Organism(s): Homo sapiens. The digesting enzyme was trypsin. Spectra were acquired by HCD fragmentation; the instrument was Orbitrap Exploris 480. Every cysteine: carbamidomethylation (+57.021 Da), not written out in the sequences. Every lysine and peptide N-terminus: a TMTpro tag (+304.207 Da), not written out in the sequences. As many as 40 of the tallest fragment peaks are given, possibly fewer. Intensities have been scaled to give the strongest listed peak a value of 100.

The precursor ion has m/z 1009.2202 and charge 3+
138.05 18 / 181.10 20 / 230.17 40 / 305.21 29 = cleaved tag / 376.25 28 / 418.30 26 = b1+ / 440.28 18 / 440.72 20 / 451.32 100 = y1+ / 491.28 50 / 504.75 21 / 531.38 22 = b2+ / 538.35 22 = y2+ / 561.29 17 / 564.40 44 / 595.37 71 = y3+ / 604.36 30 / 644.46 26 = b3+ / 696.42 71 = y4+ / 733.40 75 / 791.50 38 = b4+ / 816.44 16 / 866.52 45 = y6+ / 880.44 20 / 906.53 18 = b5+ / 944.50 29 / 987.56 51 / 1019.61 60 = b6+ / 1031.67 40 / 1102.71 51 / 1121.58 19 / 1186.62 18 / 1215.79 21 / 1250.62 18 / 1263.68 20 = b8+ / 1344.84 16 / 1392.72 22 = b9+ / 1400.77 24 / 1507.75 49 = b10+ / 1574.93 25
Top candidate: ILLM(+15.99)DLN(+0.98)EEDPTVLELGITGSK (0.95)
PTMs: oxidation on M4 and deamidation on N7 | Calculated mass: 3024.6438 Da | Precursor error: -1.7 ppm | Matched intensity: 46% | Backbone bonds with an ion: 14 of 21 | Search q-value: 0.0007 | Source protein: Serum paraoxonase/arylesterase 1 (PON1, P27169) | Protein positions: 85-106 | Organism: Homo sapiens | Residues whose order the peaks leave open: N7-E8, P11-L16, G17-I18